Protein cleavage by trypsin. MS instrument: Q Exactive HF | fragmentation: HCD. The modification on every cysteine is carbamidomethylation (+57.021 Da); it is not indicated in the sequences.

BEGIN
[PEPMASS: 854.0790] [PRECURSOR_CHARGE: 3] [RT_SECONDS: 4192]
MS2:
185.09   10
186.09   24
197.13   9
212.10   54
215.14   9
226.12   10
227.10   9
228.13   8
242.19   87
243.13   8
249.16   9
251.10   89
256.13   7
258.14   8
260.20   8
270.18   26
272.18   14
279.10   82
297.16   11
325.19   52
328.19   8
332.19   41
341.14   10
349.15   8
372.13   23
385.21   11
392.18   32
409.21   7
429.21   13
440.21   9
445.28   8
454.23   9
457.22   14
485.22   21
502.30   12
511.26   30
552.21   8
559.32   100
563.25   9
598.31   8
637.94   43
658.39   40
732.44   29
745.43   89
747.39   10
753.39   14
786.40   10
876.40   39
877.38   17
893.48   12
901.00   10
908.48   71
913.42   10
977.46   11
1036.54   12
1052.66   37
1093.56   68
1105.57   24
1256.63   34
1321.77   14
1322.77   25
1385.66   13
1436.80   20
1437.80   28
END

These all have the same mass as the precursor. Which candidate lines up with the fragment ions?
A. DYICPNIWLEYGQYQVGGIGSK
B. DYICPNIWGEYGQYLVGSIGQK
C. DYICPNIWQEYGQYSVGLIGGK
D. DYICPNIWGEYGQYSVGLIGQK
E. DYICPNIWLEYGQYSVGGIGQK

DYICPNIWLEYGQYSVGGIGQK, labeled E. Matched b and y ion counts: 10 for A, 6 for B, 4 for C, 6 for D and 15 for E.

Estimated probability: 0.99
Ion assignments:
186.09	int(GQ)
212.10	int(PN)
215.14	int(LE-CO)
228.13	int(NI)
243.13	int(LE)
251.10	a_2
258.14	y_2-NH3
279.10	b_2
325.19	int(PNI)
332.19	y_3
349.15	int(YGQ)
372.13	int(CPN)
392.18	b_3
445.28	y_4
485.22	int(ICPN)
502.30	y_5
552.21	b_4
559.32	y_6
658.39	y_7
745.43	y_8
876.40	b_7
908.48	y_9
1036.54	y_10
1093.56	y_11
1256.63	y_12
1385.66	y_13